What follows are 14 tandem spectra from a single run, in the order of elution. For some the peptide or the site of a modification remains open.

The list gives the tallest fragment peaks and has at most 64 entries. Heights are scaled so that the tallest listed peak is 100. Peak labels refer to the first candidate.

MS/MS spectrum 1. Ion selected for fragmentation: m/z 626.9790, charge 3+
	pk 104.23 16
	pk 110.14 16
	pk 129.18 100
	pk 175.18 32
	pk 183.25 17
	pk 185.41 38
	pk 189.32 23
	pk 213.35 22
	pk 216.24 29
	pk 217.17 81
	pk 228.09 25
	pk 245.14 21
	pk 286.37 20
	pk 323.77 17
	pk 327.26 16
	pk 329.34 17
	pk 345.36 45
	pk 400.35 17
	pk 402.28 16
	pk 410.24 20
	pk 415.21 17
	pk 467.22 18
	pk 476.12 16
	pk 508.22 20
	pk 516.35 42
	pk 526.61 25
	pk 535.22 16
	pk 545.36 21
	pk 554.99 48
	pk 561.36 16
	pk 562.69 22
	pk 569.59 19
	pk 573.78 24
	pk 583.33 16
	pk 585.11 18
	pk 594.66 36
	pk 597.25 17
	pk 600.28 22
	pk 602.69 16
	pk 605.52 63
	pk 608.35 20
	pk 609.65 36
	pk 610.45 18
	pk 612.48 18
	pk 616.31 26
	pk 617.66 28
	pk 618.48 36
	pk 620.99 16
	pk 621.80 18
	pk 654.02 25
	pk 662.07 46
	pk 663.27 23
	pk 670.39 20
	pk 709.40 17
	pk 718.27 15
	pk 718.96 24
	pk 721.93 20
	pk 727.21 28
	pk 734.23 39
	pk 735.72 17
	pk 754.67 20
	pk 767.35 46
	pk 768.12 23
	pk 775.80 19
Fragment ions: {"y1 +R": 175.18, "y4 +C(cam)EA": 535.22, "y6 +AQ": 734.23, "y10++": 585.11, "y12++ +PG": 662.07, "y13++ +N": 718.96, "y14++ +P": 767.35, "y15+++ +E": 554.99, "b2 +SK": 216.24, "b3 +E": 345.36, "b12++": 608.35, "b3-H2O or b6++": 327.26, "y9++ or b10++": 516.35, "precursor-H2O+++": 620.99, "imm(H)": 110.14}
Leading candidate: SKEPNPGHLAIAQC(cam)EAR with an M+1 precursor 0.85
Modifications: carbamidomethylation on C14 | Molecular formula: C78H128N26O26S | From protein: NAD-dependent protein deacylase sirtuin-5, mitochondrial (Sirt5, Q8K2C6) | Protein's organism: Mus musculus | Order taken from the database: S1-K2, P6-G7, H8-I11, C14-A16

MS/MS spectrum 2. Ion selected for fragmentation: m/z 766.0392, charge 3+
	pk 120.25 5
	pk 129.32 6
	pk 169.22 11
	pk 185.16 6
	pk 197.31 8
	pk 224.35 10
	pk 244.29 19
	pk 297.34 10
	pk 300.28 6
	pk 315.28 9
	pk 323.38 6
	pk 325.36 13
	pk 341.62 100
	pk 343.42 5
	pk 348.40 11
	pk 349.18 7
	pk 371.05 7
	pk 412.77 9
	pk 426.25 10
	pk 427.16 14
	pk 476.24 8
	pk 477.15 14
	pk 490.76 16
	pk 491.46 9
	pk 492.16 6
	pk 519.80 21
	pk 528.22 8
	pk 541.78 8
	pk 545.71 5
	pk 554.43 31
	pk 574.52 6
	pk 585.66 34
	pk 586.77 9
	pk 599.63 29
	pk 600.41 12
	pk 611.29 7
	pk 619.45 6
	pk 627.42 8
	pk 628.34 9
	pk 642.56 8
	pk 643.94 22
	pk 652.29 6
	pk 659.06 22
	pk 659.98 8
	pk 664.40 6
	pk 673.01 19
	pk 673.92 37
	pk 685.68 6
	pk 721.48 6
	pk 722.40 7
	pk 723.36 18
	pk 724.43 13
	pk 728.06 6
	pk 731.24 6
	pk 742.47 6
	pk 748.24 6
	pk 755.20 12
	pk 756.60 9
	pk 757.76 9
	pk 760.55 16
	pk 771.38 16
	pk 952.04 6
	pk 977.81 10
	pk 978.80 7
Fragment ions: {"y2 +PK": 244.29, "y3 +P": 341.62, "y6 +TAE": 642.56, "y9++ +PVL": 476.24, "b5": 723.36, "b6++ +Q": 426.25, "b7++ +E": 490.76, "b9++ +GC(cam)": 599.63, "b10++ +F": 673.01, "b14+++": 585.66, "b16++ +AE": 977.81, "imm(F)": 120.25}
Leading candidate: DRQWHQEGC(cam)FPVLTAEPPK with an M+1 precursor 0.90
Modifications: carbamidomethylation on C9 | Molecular formula: C102H151N29O30S | From protein: Beta-crystallin B1 (Crybb1, Q9WVJ5) | Protein's organism: Mus musculus | Order taken from the database: D1-H5, G8-C9, P11-L13, A15-E16, P18-K19

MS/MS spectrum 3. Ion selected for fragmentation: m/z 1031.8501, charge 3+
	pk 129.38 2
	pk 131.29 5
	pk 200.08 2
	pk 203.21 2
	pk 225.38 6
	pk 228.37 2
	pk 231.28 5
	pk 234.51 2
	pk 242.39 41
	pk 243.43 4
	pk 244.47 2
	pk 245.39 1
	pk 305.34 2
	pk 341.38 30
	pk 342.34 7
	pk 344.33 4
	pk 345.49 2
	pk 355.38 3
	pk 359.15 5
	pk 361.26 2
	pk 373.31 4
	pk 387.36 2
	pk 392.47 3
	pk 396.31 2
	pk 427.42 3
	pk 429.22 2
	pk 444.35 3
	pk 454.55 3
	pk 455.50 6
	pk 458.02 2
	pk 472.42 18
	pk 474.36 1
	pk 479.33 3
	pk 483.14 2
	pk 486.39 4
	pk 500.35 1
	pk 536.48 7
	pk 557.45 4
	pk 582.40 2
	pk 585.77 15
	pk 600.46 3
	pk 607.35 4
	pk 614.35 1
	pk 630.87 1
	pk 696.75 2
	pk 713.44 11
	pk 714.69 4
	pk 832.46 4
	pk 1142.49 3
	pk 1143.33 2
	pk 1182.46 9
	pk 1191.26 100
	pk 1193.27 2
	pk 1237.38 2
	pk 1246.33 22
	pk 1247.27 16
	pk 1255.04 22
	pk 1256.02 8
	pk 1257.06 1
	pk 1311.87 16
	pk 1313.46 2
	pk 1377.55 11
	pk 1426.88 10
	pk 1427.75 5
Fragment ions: {"y3 +ASK": 305.34, "y4 +S": 392.47, "y5 +S": 479.33, "y6 +G": 536.48, "y7 +A": 607.35, "y9 +PQ": 832.46, "y23++": 1191.26, "y25++ +IQ": 1311.87, "y26++ +M": 1377.55, "y27++ +V": 1426.88, "b2 +LQ": 242.39, "b3 +V": 341.38, "b4 +M": 472.42, "b6 +IQ": 713.44, "y1-H2O": 129.38, "y23-H2O++": 1182.46, "y24-H2O++": 1246.33, "b2-NH3": 225.38, "b4-NH3": 455.50}
Leading candidate: LQVMIQPSEDIVRPEN(deam)GPEQPQAGSSASK 0.75 / LQVMIQPSEDIVRPENGPEQ(deam)PQAGSSASK 0.05
The site of the modification is ambiguous.

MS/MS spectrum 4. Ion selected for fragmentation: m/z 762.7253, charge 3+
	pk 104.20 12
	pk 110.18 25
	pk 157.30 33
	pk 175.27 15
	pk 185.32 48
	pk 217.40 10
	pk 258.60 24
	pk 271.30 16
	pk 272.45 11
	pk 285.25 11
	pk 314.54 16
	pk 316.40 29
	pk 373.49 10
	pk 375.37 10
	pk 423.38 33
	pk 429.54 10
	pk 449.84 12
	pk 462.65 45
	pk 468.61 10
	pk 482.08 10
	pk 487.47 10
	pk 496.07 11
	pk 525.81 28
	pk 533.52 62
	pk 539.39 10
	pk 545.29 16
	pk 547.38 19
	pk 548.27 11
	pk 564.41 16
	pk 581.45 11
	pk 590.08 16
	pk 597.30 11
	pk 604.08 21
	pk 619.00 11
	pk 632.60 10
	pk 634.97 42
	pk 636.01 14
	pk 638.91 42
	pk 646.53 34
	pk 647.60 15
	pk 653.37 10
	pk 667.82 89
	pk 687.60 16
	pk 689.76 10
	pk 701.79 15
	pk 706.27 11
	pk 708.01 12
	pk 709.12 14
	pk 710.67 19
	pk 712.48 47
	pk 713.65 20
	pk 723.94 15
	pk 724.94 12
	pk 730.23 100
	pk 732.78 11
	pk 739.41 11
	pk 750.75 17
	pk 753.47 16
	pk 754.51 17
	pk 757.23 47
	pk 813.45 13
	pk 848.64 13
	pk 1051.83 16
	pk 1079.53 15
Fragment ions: {"y1 +R": 175.27, "y3 +TV": 375.37, "y5 +AS": 533.52, "y6 +L": 646.53, "y8 +SD": 848.64, "y9++ +S": 468.61, "y12++ +LGS": 597.30, "b2 +LA": 185.32, "b3 +M": 316.40, "b4 +L": 429.54, "b11++": 604.08, "b12++ +G": 632.60, "b14-H2O++": 710.67, "a2 or y1-H2O": 157.30, "imm(M)": 104.20, "imm(H)": 110.18, "y6 isotope": 647.60}
Leading candidate: LAMLQEHVGNLGSSSDLASTVR with an M+1 precursor 0.90
Modifications: none | Molecular formula: C95H161N29O34S | From protein: Cytoskeleton-associated protein 4 (Ckap4, Q8BMK4) | Protein's organism: Mus musculus | Order taken from the database: L1-A2, Q5-N10, S15-D16, A18-S19, T20-V21

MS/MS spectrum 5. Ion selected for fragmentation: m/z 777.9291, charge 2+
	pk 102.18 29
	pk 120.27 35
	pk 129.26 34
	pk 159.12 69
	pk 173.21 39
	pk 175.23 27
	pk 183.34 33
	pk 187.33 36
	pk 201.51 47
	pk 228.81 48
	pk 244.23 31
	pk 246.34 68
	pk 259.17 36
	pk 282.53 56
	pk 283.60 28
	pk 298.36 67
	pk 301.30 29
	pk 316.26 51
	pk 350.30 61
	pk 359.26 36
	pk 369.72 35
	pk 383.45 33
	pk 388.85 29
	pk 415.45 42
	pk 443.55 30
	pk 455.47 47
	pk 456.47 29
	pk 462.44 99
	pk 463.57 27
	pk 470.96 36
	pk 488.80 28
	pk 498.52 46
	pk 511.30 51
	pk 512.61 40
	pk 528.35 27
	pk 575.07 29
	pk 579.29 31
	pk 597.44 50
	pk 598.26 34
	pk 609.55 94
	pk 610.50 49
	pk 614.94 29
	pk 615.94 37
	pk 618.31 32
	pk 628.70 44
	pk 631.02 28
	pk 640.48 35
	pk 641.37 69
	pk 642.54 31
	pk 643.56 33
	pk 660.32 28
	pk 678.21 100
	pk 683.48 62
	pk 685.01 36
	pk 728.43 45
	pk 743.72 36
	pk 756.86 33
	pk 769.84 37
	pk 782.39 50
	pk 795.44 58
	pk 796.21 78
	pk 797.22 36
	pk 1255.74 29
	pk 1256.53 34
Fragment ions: {"y2 +PK": 244.23, "y3 +G": 301.30, "y5 +PI": 511.30, "y9++": 470.96, "y12 +N(deam)SL": 1255.74, "y12++": 628.70, "y13++ +V": 678.21, "b4": 415.45, "y1-H2O": 129.26, "b2-H2O": 183.34, "b6-H2O": 597.44, "a2": 173.21, "imm(F)": 120.27}
Leading candidate: VTVN(deam)SLPGFQPIGPK 0.85 / VTVNSLPGFQ(deam)PIGPK 0.10
The site of the modification is ambiguous.
Modifications: deamidation on N4 | Molecular formula: C72H115N17O21 | From protein: Purkinje cell protein 2 (Pcp2, P12660) | Protein's organism: Mus musculus | Order taken from the database: V1-T2, S5-L6, P7-Q10, P11-I12, P14-K15

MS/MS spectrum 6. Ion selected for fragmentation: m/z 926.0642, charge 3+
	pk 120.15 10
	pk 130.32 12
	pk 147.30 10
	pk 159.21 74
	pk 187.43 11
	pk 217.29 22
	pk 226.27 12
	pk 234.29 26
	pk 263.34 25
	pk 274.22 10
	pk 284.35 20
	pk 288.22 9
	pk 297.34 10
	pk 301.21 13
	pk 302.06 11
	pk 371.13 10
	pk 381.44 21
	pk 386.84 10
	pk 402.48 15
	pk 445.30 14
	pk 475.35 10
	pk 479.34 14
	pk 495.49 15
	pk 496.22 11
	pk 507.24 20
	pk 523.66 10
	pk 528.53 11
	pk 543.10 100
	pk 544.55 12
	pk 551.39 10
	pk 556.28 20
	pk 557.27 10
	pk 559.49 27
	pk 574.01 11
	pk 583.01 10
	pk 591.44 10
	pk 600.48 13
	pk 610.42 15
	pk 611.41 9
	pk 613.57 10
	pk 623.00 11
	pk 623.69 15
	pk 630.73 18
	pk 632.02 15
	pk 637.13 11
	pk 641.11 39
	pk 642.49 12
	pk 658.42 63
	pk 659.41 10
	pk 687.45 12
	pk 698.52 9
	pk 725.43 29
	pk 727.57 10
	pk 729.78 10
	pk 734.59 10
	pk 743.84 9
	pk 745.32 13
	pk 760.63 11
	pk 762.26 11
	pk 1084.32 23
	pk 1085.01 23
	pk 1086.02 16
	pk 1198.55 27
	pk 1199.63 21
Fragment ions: {"y1 +K": 147.30, "y2 +S": 234.29, "y3 +F": 381.44, "y4 +N": 495.49, "y5 +D": 610.42, "y6 +D": 725.43, "y9++ +PFD": 543.10, "y10 +N": 1198.55, "b4": 445.30, "b5 +N": 559.49, "b6 +V": 658.42, "b13-H2O++": 637.13, "b14-H2O++": 687.45, "imm(F)": 120.15, "imm(W)": 159.21, "b6 isotope": 659.41, "y10 isotope": 1199.63}
Leading candidate: TSQQNVSNASEGSTWNPFDDDNFSK with an M+1 precursor 0.65 / TSQQNVSNASEGSTWN(deam)PFDDDNFSK 0.20
Deamidation and a 13C precursor both add about 1 Da.
From protein: AP2-associated protein kinase 1 (Aak1, Q3UHJ0) | Protein's organism: Mus musculus

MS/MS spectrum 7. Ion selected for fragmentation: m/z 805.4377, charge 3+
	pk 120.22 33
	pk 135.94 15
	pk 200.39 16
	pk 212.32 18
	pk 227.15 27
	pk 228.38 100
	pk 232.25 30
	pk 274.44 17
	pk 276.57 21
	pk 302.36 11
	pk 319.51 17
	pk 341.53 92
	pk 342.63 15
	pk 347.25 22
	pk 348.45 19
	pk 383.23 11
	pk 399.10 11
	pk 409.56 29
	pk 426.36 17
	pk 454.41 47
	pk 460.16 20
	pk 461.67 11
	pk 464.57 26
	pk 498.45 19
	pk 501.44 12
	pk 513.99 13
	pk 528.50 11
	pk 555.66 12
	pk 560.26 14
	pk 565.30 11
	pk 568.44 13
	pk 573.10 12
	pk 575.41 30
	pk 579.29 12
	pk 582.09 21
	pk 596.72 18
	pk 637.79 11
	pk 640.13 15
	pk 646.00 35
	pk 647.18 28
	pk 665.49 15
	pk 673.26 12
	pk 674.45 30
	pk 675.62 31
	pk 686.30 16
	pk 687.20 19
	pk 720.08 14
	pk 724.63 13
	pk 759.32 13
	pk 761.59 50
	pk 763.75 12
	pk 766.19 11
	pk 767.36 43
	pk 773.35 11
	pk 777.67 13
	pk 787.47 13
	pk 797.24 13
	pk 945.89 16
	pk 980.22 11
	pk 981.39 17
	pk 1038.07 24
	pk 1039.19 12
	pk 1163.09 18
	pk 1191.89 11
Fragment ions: nothing assigned
Leading candidate: none found

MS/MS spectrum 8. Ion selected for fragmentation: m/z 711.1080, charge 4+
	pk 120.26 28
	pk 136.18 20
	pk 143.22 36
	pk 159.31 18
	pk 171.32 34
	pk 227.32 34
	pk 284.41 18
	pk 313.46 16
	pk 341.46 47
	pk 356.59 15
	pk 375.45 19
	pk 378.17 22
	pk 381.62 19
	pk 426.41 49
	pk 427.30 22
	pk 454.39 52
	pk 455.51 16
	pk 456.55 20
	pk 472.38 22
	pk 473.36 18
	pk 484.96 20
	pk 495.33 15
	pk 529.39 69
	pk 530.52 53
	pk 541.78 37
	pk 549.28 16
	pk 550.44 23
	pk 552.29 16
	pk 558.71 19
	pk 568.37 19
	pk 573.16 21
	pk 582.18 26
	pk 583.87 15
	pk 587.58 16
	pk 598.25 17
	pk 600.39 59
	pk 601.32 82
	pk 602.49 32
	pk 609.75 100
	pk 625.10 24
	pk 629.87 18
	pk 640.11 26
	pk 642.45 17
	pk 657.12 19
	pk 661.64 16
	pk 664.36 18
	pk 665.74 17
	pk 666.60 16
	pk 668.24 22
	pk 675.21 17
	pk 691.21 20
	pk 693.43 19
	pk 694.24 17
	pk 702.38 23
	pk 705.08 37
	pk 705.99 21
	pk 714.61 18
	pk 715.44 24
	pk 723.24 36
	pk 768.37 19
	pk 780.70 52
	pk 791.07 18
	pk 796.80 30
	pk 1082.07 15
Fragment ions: {"y10++": 609.75, "y12++ +NL": 723.24, "y13++ +D": 780.70, "y20+++": 796.80, "b2 +GL": 171.32, "b3 +L": 284.41, "b4 +G": 341.46, "b5 +L": 454.39, "a2": 143.22, "y5++ or a4": 313.46, "y14+++ or y9++": 558.71, "imm(F)": 120.26, "b5 isotope": 455.51}
Leading candidate: GLLGLPEEETELDNLTEFNTAHNKR with an M+1 precursor 0.70 / GLLGLPEEETELDN(deam)LTEFNTAHNKR 0.10
Deamidation and a 13C precursor both add about 1 Da.
From protein: Nuclear inhibitor of protein phosphatase 1 (Ppp1r8, Q8R3G1) | Protein's organism: Mus musculus

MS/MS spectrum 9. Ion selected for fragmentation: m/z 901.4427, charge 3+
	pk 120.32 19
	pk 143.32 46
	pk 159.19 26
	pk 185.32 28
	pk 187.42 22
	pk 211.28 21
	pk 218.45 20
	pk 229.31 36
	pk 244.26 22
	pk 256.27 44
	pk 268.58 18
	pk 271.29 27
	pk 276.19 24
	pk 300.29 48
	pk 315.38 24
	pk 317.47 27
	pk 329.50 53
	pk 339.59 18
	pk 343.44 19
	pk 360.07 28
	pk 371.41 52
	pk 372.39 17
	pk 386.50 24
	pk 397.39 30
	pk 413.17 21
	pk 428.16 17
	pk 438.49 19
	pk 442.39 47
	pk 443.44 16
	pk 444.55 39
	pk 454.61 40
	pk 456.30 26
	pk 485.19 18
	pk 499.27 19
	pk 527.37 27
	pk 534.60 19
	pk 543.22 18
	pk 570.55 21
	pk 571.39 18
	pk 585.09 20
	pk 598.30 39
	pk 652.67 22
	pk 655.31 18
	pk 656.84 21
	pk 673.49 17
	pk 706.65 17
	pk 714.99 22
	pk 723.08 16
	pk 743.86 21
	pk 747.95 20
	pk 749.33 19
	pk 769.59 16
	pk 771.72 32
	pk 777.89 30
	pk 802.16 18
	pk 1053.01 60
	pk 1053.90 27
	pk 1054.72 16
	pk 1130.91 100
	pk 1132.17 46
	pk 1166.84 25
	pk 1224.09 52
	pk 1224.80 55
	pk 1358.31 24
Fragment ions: {"y2 +AK": 218.45, "y3 +V": 317.47, "y18++": 1053.01, "y20++ +GV": 1130.91, "y21++ +A": 1166.84, "y22++ +D": 1224.09, "b2 +AA": 143.32, "b3 +L": 256.27, "b4 +D": 371.41, "b5 +A": 442.39, "b6 +G": 499.27, "b7 +V": 598.30, "a4": 343.44, "a7": 570.55, "y6 or b13++": 673.49, "imm(F)": 120.32, "imm(W)": 159.19, "b4 isotope": 372.39, "b5 isotope": 443.44}
Leading candidate: AALDAGVFQ(deam)SVWVSTDHDEIENVAK 0.45 / AALDAGVFQSVWVSTDHDEIENVAK with an M+1 precursor 0.35
Deamidation and a 13C precursor both add about 1 Da.

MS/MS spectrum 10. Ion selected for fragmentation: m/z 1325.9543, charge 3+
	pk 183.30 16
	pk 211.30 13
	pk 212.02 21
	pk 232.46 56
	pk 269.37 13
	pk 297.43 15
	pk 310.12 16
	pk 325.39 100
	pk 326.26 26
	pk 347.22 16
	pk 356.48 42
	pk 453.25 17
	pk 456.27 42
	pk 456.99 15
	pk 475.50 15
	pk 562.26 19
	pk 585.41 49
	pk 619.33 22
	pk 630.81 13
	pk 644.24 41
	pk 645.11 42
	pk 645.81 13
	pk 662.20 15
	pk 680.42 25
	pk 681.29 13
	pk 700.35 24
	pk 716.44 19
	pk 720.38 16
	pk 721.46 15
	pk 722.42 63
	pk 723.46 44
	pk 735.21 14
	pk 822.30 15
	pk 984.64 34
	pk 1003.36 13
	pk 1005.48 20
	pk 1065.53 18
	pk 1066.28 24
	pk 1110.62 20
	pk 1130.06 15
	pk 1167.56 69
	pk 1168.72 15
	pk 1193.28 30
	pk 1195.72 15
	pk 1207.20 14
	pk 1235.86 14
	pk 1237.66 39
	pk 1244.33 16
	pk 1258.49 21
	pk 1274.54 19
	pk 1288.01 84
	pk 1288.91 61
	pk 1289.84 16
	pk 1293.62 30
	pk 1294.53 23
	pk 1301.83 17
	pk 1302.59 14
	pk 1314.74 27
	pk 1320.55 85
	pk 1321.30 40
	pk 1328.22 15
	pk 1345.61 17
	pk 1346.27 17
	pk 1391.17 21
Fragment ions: {"y2 +GR": 232.46, "y3 +D": 347.22, "y4 +Q": 475.50, "y5 +S": 562.26, "y6 +C(cam)": 722.42, "y13": 1288.01, "y20++": 984.64, "y21++ +Y": 1066.28, "b24++": 1301.83, "y13 isotope": 1288.91}
Leading candidate: GLVPLHWADDDGNPTEQYPLNPN(deam)GSPGGIAGIC(cam)SQDGR 0.25 / GLVPLHWADDDGNPTEQYPLNPNGSPGGIAGIC(cam)SQDGR with an M+1 precursor 0.20 / GLVPLHWADDDGNPTEQ(deam)YPLNPNGSPGGIAGIC(cam)SQDGR 0.15 / GLVPLHWADDDGN(deam)PTEQYPLNPNGSPGGIAGIC(cam)SQDGR 0.15

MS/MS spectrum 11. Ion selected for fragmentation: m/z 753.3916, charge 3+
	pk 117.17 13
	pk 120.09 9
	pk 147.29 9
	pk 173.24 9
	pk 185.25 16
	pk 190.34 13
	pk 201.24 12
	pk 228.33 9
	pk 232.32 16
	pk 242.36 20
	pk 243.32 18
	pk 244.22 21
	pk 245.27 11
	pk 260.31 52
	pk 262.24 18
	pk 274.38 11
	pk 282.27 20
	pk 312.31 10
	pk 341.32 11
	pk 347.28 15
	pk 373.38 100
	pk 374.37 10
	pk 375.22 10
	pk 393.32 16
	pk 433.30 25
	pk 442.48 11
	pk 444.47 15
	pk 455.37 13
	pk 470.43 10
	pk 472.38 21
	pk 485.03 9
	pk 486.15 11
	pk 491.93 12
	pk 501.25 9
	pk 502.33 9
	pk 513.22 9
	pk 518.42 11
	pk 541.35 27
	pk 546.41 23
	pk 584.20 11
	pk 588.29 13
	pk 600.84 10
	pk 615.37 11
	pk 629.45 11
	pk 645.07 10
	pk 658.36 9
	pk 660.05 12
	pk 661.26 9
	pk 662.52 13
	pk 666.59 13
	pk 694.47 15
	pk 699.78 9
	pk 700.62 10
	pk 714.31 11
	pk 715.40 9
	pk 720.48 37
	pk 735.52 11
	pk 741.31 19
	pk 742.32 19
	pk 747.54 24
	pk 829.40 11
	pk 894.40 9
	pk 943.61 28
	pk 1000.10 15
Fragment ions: {"y1 +K": 147.29, "y3 +AE": 347.28, "y6 +SFI": 694.47, "y11++": 615.37, "y18++": 943.61, "y19++ +L": 1000.10, "y20+++ +C(cam)": 720.48, "b2 +VC(cam)": 260.31, "b3 +L": 373.38, "b4 +V": 472.38, "precursor-H2O+++": 747.54, "imm(F)": 120.09, "b3 isotope": 374.37}
Leading candidate: VC(cam)LVQGTAEALN(deam)AVHSFIAEK 0.55 / VC(cam)LVQ(deam)GTAEALNAVHSFIAEK 0.30
The site of the modification is ambiguous.
From protein: RNA-binding protein Nova-2 (Nova2, A0A1W2P872) | Protein's organism: Mus musculus

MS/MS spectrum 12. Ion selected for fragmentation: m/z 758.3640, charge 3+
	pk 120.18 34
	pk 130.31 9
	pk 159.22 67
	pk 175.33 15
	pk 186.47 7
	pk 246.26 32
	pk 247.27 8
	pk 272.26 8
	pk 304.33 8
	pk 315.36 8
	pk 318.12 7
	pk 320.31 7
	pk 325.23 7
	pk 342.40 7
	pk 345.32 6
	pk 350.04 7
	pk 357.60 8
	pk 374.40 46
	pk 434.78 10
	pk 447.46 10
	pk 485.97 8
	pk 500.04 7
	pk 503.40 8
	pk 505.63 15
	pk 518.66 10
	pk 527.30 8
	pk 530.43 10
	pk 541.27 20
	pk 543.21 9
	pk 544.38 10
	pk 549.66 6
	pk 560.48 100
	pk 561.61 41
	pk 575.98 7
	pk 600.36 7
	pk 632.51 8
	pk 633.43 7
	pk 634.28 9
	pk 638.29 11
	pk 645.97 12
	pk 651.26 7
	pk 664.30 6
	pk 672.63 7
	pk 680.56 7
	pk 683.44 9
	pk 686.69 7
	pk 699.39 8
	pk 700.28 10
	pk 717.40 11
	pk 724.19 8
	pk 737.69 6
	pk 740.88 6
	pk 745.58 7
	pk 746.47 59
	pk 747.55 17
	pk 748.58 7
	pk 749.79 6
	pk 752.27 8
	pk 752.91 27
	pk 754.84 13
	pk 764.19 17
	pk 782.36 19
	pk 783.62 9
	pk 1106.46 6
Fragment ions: {"y1 +R": 175.33, "y2 +A": 246.26, "y3 +Q": 374.40, "y4 +W": 560.48, "y5 +W": 746.47, "y10++": 632.51, "b3 +FGD": 320.31, "b6 +ILH": 683.44, "b6++": 342.40, "b7 +V": 782.36, "b9++ +IN": 505.63, "b10++ +A": 541.27, "b13++ +SDD": 699.39, "b14++ +E": 764.19, "y11-H2O++": 680.56, "precursor-H2O+++": 752.27, "imm(F)": 120.18, "imm(W)": 159.22, "y4 isotope": 561.61, "y5 isotope": 747.55}
Leading candidate: FGDILHVINASDDEWWQAR with an M+1 precursor 0.60 / FGDILHVIN(deam)ASDDEWWQAR 0.25
Deamidation and a 13C precursor both add about 1 Da.
From protein: Disks large homolog 1 (Dlg1, Q811D0) | Protein's organism: Mus musculus

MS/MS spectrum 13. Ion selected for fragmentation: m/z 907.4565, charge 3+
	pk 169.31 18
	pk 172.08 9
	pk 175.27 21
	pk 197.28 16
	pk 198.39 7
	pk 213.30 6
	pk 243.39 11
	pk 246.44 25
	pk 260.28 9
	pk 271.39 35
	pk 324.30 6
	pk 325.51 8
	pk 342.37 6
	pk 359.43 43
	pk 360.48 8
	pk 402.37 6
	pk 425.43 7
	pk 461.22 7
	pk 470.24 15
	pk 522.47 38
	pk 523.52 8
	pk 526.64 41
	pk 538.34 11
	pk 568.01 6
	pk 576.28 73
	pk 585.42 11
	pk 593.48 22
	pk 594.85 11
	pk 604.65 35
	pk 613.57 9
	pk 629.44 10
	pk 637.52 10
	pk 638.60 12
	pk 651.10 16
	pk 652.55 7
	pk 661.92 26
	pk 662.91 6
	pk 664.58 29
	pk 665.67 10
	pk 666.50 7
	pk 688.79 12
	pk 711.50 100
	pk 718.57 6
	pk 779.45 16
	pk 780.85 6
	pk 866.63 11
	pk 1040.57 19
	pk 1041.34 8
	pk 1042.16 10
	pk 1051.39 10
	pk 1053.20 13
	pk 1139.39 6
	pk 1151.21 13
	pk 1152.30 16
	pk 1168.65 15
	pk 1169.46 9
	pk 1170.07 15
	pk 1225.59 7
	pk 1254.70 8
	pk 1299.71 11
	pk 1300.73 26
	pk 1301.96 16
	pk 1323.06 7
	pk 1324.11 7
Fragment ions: {"y1 +R": 175.27, "y2 +A": 246.44, "y3 +L": 359.43, "y4 +Y": 522.47, "y5 +A": 593.48, "y6 +A": 664.58, "y7 +D": 779.45, "y8 +S": 866.63, "y10 +SS": 1040.57, "y11 +Q": 1168.65, "y12 +M": 1299.71, "b2 +VP": 197.28, "b6": 637.52, "b10++": 526.64, "b12++ +VG": 604.65, "b13 +N(deam)": 1323.06, "b13++": 661.92, "b14++ +V": 711.50, "y3-NH3": 342.37, "a2": 169.31, "b11++ or y5-NH3": 576.28, "y3 isotope": 360.48, "y4 isotope": 523.52, "y6 isotope": 665.67, "y11 isotope": 1169.46, "b13 isotope": 1324.11}
Leading candidate: VPPETIDSVIVGN(deam)VMQSSSDAAYLAR 0.60 / VPPETIDSVIVGNVMQSSSDAAYLAR with an M+1 precursor 0.10 / VPPETIDSVIVGNVMQ(deam)SSSDAAYLAR 0.05

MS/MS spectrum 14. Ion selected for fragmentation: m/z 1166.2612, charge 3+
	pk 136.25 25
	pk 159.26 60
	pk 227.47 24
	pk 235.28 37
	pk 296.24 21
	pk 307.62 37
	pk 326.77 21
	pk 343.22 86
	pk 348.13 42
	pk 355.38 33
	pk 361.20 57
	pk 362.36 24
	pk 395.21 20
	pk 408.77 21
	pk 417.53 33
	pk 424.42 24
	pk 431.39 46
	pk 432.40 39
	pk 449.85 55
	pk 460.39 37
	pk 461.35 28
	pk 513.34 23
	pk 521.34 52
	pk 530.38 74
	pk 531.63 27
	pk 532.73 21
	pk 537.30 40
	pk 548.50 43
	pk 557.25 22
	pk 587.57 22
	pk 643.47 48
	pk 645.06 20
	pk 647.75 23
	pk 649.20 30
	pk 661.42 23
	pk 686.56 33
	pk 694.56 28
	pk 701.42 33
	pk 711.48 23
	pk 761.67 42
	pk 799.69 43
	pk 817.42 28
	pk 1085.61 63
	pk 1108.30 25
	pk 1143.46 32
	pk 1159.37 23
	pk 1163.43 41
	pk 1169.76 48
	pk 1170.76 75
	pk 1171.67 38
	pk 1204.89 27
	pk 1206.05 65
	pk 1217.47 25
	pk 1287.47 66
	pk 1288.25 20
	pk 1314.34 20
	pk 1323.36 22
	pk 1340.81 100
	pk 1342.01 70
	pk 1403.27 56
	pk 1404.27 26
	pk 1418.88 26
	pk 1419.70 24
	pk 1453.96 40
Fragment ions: {"y4": 521.34, "y5 +Q": 649.20, "y13++": 761.67, "y21++": 1163.43, "b2 +AY": 235.28, "b3 +L": 348.13, "b5 +TV": 548.50, "b6 +L": 661.42, "b8 +GV": 817.42, "imm(Y)": 136.25}
Leading candidate: AYLTVLGVPEKPQISGFSSPVMEGDLMQLTC(cam)K with an M+1 precursor 0.65 / AYLTVLGVPEKPQ(deam)ISGFSSPVMEGDLMQLTC(cam)K 0.10 / AYLTVLGVPEKPQISGFSSPVMEGDLMQ(deam)LTC(cam)K 0.05
From protein: Cell adhesion molecule 2 (Cadm2, Q8BLQ9) | Protein's organism: Mus musculus

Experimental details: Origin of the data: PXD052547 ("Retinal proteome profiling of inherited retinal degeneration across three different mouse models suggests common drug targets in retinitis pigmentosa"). The sample was sourced from Mus musculus. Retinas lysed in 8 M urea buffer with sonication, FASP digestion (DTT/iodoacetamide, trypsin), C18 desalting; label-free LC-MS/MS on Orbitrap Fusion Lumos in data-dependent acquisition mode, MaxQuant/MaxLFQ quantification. Protease used: trypsin. Tandem mass spectra were obtained on Orbitrap Fusion Lumos by means of HCD fragmentation. Low-resolution MS/MS; allow 0.5 m/z on fragment masses.